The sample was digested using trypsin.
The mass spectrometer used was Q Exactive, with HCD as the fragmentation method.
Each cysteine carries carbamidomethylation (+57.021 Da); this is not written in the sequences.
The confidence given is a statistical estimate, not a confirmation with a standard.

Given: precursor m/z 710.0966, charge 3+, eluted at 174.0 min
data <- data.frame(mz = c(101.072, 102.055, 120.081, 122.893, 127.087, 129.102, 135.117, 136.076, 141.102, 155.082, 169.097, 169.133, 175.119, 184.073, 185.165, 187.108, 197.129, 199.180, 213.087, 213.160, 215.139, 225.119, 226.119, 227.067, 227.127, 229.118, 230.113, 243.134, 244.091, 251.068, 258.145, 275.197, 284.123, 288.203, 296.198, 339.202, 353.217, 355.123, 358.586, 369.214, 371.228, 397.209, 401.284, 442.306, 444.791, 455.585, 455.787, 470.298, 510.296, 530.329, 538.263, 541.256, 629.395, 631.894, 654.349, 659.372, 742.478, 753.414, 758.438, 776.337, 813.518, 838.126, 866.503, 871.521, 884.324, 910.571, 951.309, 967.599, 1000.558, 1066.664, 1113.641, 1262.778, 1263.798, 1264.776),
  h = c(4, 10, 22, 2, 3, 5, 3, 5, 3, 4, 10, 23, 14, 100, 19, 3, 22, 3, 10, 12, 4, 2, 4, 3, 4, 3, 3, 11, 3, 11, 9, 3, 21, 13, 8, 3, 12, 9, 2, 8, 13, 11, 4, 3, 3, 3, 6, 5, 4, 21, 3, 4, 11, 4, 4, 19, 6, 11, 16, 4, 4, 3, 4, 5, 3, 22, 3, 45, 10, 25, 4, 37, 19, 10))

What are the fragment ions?
102.06 Imm-E, 175.12 y1, 185.17 a2, 213.16 b2, 226.12 GPA internal, 258.15 VTG internal, 284.12 PDA internal, 288.20 y2, 296.20 b3-H2O, 339.20 GPAL internal, 353.22 b4-H2O, 371.23 b4, 397.21 PDAI internal, 401.28 y3, 455.79 y8++, 470.30 b5, 530.33 y4, 629.40 y5, 631.89 y12++, 742.48 y6, 753.41 b8, 813.52 y7, 866.50 b9, 910.57 y8, 967.60 y9, 1066.66 y10, 1262.78 y12

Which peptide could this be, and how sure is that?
{"IVTGVPDAIPVVGPALVELLR": 0.99}

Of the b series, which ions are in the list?
b2, b4, b5, b8 and b9.

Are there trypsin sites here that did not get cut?
It has none.

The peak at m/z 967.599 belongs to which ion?
The annotation at m/z 967.599 is y9, which stands for the last 9 residues (GPALVELLR), charge 1+.